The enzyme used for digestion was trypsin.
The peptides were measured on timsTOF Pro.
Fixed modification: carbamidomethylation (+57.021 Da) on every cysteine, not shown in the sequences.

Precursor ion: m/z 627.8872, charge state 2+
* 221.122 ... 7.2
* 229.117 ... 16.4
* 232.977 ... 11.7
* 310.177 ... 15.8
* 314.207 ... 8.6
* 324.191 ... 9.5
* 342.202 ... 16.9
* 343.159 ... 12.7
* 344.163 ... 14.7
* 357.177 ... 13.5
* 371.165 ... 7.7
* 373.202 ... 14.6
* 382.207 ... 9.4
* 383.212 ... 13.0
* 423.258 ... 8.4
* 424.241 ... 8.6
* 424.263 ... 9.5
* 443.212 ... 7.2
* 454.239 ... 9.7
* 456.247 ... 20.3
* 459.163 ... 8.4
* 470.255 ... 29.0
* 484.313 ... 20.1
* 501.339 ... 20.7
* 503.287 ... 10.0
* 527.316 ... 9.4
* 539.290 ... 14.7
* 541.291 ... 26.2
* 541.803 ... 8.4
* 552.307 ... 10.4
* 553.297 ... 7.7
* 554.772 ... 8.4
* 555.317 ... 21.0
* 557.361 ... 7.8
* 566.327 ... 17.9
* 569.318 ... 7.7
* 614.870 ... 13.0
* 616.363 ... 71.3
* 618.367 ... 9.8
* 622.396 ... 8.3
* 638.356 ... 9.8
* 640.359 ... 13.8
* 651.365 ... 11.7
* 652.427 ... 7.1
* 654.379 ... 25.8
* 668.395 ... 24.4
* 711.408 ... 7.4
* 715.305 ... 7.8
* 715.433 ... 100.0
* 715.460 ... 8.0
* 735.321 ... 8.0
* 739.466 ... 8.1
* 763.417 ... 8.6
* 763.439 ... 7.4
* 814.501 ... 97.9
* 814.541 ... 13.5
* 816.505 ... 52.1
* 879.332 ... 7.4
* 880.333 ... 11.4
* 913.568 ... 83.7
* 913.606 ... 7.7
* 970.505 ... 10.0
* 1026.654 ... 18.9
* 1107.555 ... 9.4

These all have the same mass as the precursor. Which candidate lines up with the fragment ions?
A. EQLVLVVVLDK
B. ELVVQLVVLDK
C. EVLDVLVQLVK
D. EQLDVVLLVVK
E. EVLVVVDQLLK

It's E: EVLVVVDQLLK. Match counts for b and y ions: 1 for A, 3 for B, 4 for C, 0 for D and 8 for E.

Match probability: 0.99
Marked peaks: 715.433 [y(6)] | 814.501 [y(7)] | 913.568 [y(8)] | 616.363 [y(5)] | 501.339 [y(4)] | 456.247 [internal-VDQL] | 484.313 [y(4)-NH3] | 1026.654 [y(9)] | 342.202 [b(3)] | 229.117 [b(2)] | 357.177 [internal-DQL] | 343.159 [internal-VDQ] | 324.191 [b(3)-H2O] | 314.207 [a(3)] | 423.258 [b(4)-H2O]